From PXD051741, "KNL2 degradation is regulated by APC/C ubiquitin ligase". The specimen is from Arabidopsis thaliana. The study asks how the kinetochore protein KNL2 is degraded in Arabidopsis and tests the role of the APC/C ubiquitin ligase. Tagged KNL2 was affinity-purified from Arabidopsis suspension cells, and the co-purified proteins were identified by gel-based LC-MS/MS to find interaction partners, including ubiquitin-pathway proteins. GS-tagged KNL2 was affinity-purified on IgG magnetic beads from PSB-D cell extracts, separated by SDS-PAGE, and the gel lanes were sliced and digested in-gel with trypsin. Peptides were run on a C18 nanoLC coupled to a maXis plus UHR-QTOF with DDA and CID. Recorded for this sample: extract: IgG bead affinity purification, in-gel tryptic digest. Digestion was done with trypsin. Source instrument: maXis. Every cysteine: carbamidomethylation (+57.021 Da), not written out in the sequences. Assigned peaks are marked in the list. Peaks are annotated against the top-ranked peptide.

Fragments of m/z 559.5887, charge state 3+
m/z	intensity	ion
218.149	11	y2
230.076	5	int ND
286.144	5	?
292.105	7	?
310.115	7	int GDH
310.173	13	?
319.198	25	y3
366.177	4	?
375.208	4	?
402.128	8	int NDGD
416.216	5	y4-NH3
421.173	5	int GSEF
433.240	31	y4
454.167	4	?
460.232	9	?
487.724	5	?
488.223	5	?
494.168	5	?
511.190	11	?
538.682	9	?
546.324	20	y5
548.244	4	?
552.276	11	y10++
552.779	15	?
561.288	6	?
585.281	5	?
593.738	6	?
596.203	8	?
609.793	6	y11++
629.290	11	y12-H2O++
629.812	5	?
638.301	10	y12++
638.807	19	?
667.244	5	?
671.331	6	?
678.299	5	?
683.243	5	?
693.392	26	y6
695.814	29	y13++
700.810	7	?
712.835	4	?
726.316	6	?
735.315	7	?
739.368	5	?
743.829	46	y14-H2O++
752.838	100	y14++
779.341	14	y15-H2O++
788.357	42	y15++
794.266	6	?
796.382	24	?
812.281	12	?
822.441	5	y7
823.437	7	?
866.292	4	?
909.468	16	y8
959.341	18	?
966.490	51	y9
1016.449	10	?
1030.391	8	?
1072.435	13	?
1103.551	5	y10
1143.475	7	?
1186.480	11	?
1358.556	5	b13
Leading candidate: TANDGDHGSEFLNTAK
ID confidence: 99%
Monoisotopic mass: 1675.7438 Da
Precursor mass error: +0.3 ppm
Backbone bonds with an ion: 14 of 15
Measured neutral mass: 1675.744 Da
Order not shown by the fragments: A15-K16